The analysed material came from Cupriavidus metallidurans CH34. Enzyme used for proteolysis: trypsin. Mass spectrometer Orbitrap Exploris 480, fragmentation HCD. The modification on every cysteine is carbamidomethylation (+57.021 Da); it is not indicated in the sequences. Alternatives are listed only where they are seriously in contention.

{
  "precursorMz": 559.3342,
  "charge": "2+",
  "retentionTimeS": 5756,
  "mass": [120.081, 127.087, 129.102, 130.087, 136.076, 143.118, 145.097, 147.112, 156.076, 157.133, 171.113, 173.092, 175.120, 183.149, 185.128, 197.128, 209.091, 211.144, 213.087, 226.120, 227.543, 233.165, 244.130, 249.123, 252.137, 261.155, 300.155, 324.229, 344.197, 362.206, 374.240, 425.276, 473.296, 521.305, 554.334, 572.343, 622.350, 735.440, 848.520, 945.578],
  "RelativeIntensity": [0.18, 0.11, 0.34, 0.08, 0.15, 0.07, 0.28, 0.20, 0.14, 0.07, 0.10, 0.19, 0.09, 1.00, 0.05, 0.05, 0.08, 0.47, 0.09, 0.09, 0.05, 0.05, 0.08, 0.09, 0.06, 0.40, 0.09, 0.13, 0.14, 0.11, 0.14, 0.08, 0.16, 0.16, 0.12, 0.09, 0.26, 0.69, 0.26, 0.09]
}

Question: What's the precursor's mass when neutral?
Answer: In daltons, 1116.654, from (m/z − 1.00728) × 2.

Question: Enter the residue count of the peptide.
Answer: It contains 10 residues.

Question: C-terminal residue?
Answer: Lysine [K].

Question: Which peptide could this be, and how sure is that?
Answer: ATPILTFINK (confidence 99%)

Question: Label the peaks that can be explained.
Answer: internal PI-CO 183.149 | y6 735.440 | internal PI 211.144 | y2 261.155 | y1-H2O 129.102 | a2 145.097 | y5 622.350 | y7 848.520 | y1 147.112 | b2 173.092 | F immonium 120.081 | y8++ 473.296 | y4 521.305 | y3 374.240 | internal LTF-H2O 344.197 | internal PIL 324.229 | internal LTF 362.206 | internal TF 249.123 | internal PILTF 572.343 | y8 945.578 | internal TPIL 425.276 | y1-NH3 130.087 | y2-NH3 244.130 | b3-H2O 252.137

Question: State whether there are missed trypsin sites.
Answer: No site was missed.

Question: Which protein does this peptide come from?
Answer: Peptide chain release factor 3 (prfC, Q1LB09), residues 138 to 147.

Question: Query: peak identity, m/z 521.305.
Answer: m/z: 521.305 | Ion: y4 | Description: the last 4 residues (FINK), charge 1+

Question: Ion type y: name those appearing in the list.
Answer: y1, y2, y3, y4, y5, y6, y7 and y8.